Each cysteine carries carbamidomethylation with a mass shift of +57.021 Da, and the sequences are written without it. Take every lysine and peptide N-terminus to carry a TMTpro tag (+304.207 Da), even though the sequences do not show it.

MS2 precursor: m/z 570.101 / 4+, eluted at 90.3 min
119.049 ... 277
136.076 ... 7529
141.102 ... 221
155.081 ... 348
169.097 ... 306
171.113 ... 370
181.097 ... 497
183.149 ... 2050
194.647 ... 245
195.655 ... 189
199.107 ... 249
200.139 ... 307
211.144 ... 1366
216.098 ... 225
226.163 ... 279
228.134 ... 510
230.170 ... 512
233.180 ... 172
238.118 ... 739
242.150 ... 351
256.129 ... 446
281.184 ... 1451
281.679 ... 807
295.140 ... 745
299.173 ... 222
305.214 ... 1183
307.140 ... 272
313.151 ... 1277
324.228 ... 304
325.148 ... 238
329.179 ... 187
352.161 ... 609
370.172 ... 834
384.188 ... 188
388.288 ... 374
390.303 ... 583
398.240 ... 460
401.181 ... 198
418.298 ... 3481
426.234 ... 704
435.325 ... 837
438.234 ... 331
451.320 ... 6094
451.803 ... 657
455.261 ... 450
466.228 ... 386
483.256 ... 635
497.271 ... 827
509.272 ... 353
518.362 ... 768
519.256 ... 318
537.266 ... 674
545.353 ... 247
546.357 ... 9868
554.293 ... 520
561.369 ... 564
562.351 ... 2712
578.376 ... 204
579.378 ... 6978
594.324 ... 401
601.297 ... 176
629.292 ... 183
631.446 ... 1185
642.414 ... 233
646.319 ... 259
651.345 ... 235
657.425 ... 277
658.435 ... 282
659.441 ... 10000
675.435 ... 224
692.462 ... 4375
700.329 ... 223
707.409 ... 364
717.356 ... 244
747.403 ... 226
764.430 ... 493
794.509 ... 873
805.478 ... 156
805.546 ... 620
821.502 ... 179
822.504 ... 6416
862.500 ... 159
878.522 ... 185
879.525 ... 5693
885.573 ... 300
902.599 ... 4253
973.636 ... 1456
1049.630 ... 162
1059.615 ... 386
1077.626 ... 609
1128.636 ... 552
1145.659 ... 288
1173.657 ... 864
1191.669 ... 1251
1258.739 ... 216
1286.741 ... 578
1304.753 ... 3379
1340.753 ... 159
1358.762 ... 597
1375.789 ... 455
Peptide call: LQLYGPTNIAPIIQK, 99%
Mods: only the fixed ones
Molecular formula: C94[13C]14H179N21[15N]4O27
Calculated monoisotopic mass: 2276.3753 Da
Intensity explained: 87%
Backbone bonds with an ion: 13 of 14
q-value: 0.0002
Taxon: Rattus norvegicus
Residues whose order the peaks leave open: P6-T7
Fragment annotation: immonium Y = 136.076; AP-CO internal = 141.102; GP internal = 155.081; AP internal = 169.097; PT-CO internal = 171.113; PT-H2O internal = 181.097; PI-CO internal = 183.149; PT internal = 199.107; NI-CO internal = 200.139; PI internal = 211.144; TN internal = 216.098; y1++ = 226.163; NI internal = 228.134; GPT-H2O internal = 238.118; QL internal = 242.150; GPT internal = 256.129; y2-NH3++ = 281.679; PTN-H2O internal = 295.140; NIA internal = 299.173; tag ion = 305.214; PTN internal = 313.151; PII internal = 324.228; GPTN internal = 370.172; a1 = 390.303; b1 = 418.298; PTNI internal = 426.234; y1 = 451.320; y5++ = 451.803; PTNIA internal = 497.271; a2 = 518.362; b2 = 546.357; y2-H2O = 561.369; y2-NH3 = 562.351; y2 = 579.378; PTNIAP internal = 594.324; a3 = 631.446; b3-NH3 = 642.414; b3 = 659.441; y3-NH3 = 675.435; y3 = 692.462; a4 = 794.509; b4-NH3 = 805.478; y4 = 805.546; b4 = 822.504; b5-NH3 = 862.500; b5 = 879.525; y5-NH3 = 885.573; y5 = 902.599; y6 = 973.636; a7 = 1049.630; b7-H2O = 1059.615; b7 = 1077.626; b8-H2O = 1173.657; b8 = 1191.669; b9-H2O = 1286.741; b9 = 1304.753; b10-NH3 = 1358.762; b10 = 1375.789

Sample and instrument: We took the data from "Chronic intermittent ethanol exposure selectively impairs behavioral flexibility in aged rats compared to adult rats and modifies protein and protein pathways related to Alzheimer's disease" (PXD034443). Organism(s): Rattus norvegicus. Recorded for this sample: material: hippocampus; time: young adult (8 weeks old at start); tmt mix: ethanol gavage and water gavage rats; fraction: 21. The proteins were cleaved with trypsin. The instrument was Q Exactive HF.